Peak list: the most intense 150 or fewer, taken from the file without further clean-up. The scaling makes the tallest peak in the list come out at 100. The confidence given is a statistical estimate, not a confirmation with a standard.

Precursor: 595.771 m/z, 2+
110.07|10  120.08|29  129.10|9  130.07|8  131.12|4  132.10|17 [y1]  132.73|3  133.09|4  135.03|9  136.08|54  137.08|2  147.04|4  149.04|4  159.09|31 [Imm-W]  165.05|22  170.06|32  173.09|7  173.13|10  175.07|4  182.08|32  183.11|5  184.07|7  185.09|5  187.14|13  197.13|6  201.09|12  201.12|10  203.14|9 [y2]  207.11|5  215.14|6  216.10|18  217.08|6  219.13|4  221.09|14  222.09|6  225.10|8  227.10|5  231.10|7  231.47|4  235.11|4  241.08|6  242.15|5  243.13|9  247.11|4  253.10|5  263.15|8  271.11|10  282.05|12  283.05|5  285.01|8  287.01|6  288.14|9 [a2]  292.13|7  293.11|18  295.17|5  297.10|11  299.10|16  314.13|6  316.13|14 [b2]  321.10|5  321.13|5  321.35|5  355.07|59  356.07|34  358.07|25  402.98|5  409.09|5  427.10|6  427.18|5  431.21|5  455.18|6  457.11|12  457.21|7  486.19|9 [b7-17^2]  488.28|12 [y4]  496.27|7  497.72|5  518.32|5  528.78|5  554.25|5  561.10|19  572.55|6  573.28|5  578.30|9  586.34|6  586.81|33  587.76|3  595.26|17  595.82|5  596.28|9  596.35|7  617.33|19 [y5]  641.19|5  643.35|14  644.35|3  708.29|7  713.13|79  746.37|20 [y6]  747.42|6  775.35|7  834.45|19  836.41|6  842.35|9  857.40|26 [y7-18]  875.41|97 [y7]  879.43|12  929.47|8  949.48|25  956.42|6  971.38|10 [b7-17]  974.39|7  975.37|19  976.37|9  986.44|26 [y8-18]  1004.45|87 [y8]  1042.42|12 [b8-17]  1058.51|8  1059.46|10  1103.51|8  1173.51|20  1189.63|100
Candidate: WEEEEREAL
Estimated confidence: very high, 99%
Monoisotopic mass: 1189.5251 Da
Explained intensity: 24%
Bond coverage: 7 of 8
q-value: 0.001
Protein match: Coiled-coil domain-containing protein 174 (CCDC174, Q6PII3)
Protein positions: 218-226
Taxon: Homo sapiens
Neutral mass: 1189.527 Da

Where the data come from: The biological material was derived from Homo sapiens. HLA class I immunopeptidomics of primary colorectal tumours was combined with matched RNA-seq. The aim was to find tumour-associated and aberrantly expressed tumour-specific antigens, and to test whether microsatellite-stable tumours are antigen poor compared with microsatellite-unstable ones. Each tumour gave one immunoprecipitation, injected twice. Conditions of this sample: material: primary tumor tissue (colon); clinical group: colorectal adenocarcinoma; extract: HLA class I peptides (W6/32 immunoprecipitation). A protease was not used on the sample before the peptides were measured. The spectra were recorded on Orbitrap Ascend.